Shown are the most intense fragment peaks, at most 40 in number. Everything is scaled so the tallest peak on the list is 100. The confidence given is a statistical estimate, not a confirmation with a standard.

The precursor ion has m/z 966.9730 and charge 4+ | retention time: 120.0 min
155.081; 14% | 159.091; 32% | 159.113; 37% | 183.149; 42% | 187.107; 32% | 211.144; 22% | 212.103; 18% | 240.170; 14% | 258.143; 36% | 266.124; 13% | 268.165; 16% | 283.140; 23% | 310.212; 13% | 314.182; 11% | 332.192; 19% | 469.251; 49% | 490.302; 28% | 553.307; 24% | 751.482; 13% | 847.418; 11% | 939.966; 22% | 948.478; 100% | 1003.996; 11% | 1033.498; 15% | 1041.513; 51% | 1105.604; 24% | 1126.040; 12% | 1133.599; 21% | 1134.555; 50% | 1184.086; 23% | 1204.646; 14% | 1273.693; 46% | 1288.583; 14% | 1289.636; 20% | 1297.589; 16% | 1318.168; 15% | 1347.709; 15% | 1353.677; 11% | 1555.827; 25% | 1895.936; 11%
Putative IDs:
1. SVAMDGTALDQAAGPIVWGEPGTNGQHAFYQLIHQGK, highly likely, 90%
Modified residues: none
Chemical formula: C171H258N48O53S
Theoretical neutral mass: 3863.8690 Da
Intensity explained: 68%
Bond coverage: 11 of 36
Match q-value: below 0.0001
Species: Ruegeria pomeroyi
Peak identities: 155.081 -> GP internal, 159.091 -> imm(W), 159.113 -> a2, 183.149 -> PI-CO internal, 187.107 -> b2, 211.144 -> PI internal, 258.143 -> b3, 266.124 -> QH internal, 268.165 -> GPI internal, 310.212 -> PIV internal, 314.182 -> y3-H2O, 332.192 -> y3, 469.251 -> y4, 939.966 -> y17-NH3^2, 948.478 -> y17^2, 1003.996 -> y18-H2O^2, 1041.513 -> y19^2, 1126.040 -> y20-NH3^2, 1133.599 -> y9, 1134.555 -> y20^2, 1184.086 -> y21^2, 1204.646 -> y10, 1288.583 -> b14, 1895.936 -> y17

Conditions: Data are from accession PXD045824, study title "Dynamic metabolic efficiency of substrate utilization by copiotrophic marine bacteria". The study covers Alteromonas macleodii and Ruegeria pomeroyi DSS-3. Protein extracts, tryptic digest; trap and C18 Reprosil-Gold nanoLC column, 190 min formic acid/acetonitrile gradient; Orbitrap Fusion, orbitrap MS1 at 240000 resolution, data-dependent ion-trap MS/MS, label-free. Experimental condition: strain: DSS-3; material: cells; medium: glucose + acetate. Enzyme: trypsin. Spectra were acquired on Orbitrap Fusion.